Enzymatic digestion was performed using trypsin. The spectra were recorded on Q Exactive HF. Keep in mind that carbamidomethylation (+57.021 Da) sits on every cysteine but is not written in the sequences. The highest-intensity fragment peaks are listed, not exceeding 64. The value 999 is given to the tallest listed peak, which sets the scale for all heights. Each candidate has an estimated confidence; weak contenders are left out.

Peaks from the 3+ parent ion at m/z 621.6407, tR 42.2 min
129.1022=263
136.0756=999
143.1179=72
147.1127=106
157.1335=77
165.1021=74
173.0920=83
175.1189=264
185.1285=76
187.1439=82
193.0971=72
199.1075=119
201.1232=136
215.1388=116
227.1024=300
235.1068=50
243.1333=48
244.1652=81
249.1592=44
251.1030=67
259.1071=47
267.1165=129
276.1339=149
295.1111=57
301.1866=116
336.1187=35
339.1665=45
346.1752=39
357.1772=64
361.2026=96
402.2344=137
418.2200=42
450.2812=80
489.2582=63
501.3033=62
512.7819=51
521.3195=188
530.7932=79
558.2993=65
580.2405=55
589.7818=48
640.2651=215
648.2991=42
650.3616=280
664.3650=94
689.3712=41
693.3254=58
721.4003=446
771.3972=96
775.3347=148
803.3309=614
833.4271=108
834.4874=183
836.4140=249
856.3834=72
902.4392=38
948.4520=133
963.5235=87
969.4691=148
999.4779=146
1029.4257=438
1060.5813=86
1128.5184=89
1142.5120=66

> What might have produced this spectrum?
1) (pyro)-QADREGYPEIAEAFKR [high]

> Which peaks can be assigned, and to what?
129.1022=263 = ?
136.0756=999 = Imm-Y
143.1179=72 = ?
147.1127=106 = ?
157.1335=77 = IA-28 internal
165.1021=74 = ?
173.0920=83 = ?
175.1189=264 = y1
185.1285=76 = IA internal
187.1439=82 = ?
193.0971=72 = ?
199.1075=119 = PE-28 internal
201.1232=136 = ?
215.1388=116 = EI-28 internal
227.1024=300 = PE internal
235.1068=50 = ?
243.1333=48 = EI internal
244.1652=81 = ?
249.1592=44 = ?
251.1030=67 = ?
259.1071=47 = ?
267.1165=129 = ?
276.1339=149 = ?
295.1111=57 = ?
301.1866=116 = ?
336.1187=35 = ?
339.1665=45 = ?
346.1752=39 = ?
357.1772=64 = ?
361.2026=96 = y6^2
402.2344=137 = ?
418.2200=42 = ?
450.2812=80 = y3
489.2582=63 = ?
501.3033=62 = ?
512.7819=51 = ?
521.3195=188 = y4
530.7932=79 = y9^2
558.2993=65 = ?
580.2405=55 = ?
589.7818=48 = ?
640.2651=215 = b6
648.2991=42 = ?
650.3616=280 = y5
664.3650=94 = ?
689.3712=41 = ?
693.3254=58 = ?
721.4003=446 = y6
771.3972=96 = ?
775.3347=148 = a7
803.3309=614 = b7
833.4271=108 = ?
834.4874=183 = y7
836.4140=249 = ?
856.3834=72 = ?
902.4392=38 = ?
948.4520=133 = ?
963.5235=87 = y8
969.4691=148 = ?
999.4779=146 = ?
1029.4257=438 = b9
1060.5813=86 = y9
1128.5184=89 = ?
1142.5120=66 = b10

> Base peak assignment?
The signal at m/z 136.0756 corresponds to Imm-Y, namely the immonium ion of tyrosine.

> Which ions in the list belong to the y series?
y1, y3, y4, y5, y6, y7, y8 and y9.